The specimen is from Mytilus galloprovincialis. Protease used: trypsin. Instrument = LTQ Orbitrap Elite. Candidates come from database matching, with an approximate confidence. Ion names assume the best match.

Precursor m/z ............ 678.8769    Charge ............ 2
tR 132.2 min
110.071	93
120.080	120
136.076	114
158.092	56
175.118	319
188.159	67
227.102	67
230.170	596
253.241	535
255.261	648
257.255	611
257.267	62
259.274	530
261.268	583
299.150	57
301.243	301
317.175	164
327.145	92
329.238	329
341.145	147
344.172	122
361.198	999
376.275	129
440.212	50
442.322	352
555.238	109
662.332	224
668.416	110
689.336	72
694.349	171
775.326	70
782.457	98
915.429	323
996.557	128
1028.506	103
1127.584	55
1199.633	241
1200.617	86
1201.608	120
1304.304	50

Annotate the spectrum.
158.092 is y(1)-NH3; 175.118 is y(1); 230.170 is intact tag; 301.243 is a(1); 329.238 is b(1); 341.145 is internal PEN; 344.172 is y(2)-NH3; 361.198 is y(2); 440.212 is internal PENV; 442.322 is b(2); 555.238 is internal PENVD; 668.416 is b(4); 689.336 is y(5); 782.457 is b(5); 915.429 is y(7); 996.557 is b(7); 1028.506 is y(8)

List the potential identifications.
[TMT6plex]-VLPENVDWR
Confidence: 0.99

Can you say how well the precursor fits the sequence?
Compared with the calculated m/z (678.8773), the error amounts to -0.6 ppm.

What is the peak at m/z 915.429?
The signal at m/z 915.429 corresponds to y(7), namely the last 7 residues (PENVDWR), charge 1+.